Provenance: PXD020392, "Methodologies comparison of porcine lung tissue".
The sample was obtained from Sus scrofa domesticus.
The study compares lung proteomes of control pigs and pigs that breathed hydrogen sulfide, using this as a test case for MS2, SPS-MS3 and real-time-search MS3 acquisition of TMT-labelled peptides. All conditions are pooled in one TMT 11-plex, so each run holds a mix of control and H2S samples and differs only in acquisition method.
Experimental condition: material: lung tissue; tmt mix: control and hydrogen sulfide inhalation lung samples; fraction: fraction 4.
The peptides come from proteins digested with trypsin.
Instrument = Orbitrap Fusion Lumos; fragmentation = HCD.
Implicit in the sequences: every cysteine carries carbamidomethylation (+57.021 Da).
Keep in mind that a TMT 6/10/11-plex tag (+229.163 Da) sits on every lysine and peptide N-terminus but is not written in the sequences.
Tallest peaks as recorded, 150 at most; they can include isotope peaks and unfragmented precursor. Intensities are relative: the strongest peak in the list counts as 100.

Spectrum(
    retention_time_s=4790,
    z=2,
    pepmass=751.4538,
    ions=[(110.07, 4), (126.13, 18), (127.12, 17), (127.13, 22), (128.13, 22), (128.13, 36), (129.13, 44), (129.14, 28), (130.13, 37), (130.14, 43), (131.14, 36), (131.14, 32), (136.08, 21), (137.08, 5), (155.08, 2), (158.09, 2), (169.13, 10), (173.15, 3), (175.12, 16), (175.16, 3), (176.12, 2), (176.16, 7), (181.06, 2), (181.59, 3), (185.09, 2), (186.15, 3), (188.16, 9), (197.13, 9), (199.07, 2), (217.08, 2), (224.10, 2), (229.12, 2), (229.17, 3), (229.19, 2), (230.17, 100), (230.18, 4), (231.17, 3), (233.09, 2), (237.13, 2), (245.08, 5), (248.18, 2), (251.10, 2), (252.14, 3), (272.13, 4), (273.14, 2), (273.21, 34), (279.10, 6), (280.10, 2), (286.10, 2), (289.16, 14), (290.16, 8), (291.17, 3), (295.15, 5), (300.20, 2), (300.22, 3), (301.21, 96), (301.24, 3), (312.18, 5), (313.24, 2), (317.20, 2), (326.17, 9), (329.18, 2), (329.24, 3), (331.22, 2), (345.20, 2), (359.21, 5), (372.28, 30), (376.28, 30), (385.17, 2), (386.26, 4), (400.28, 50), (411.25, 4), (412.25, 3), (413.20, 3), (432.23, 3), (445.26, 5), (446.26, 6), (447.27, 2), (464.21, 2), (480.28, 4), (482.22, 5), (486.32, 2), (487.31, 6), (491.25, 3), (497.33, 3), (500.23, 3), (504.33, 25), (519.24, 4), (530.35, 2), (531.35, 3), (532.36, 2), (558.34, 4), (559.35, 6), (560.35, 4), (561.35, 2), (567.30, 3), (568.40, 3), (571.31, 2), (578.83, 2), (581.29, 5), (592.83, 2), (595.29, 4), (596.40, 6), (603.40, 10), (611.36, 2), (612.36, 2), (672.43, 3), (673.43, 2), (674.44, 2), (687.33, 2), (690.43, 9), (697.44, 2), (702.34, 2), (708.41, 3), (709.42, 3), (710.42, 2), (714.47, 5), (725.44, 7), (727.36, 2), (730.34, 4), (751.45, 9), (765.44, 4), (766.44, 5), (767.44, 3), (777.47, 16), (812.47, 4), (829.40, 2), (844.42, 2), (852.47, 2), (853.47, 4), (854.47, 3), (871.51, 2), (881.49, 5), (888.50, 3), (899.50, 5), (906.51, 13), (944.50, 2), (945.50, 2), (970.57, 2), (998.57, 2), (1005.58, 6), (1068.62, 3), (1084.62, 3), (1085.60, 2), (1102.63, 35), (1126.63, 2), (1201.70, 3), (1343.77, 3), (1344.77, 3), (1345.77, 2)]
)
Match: AVPVESSVQK
ID confidence: confident, 99%
Runners-up: none found
Mods: only the fixed ones; Chemical formula: C61[13C]8H118N14[15N]2O20; Monoisotopic mass: 1500.8917 Da; Error: +0.9 ppm; Matched intensity: 72%; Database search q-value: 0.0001
Fragment assignments:
m/z 126.13: tag reporter
m/z 127.12: tag reporter
m/z 127.13: tag reporter
m/z 128.13: tag reporter
m/z 128.13: tag reporter
m/z 129.13: tag reporter
m/z 129.14: tag reporter
m/z 130.13: tag reporter
m/z 130.14: tag reporter
m/z 131.14: tag reporter
m/z 131.14: tag reporter
m/z 169.13: int(VP-CO)
m/z 197.13: int(VP)
m/z 199.07: int(ES-H2O)
m/z 217.08: int(ES)
m/z 229.12: int(VE)
m/z 230.17: whole tag
m/z 231.17: whole tag M+1
m/z 273.21: a1
m/z 301.21: b1
m/z 326.17: int(PVE)
m/z 372.28: a2
m/z 376.28: y1
m/z 400.28: b2
m/z 413.20: int(PVES)
m/z 486.32: y2-H2O
m/z 487.31: y2-NH3
m/z 497.33: b3
m/z 500.23: int(PVESS)
m/z 504.33: y2
m/z 568.40: a4
m/z 596.40: b4
m/z 603.40: y3
m/z 690.43: y4
m/z 697.44: a5
m/z 725.44: b5
m/z 751.45: parent(2+)
m/z 777.47: y5
m/z 812.47: b6
m/z 871.51: a7
m/z 881.49: b7-H2O
m/z 888.50: y6-H2O
m/z 899.50: b7
m/z 906.51: y6
m/z 970.57: a8
m/z 998.57: b8
m/z 1005.58: y7
m/z 1084.62: y8-H2O
m/z 1085.60: y8-NH3
m/z 1102.63: y8
m/z 1126.63: b9
m/z 1201.70: y9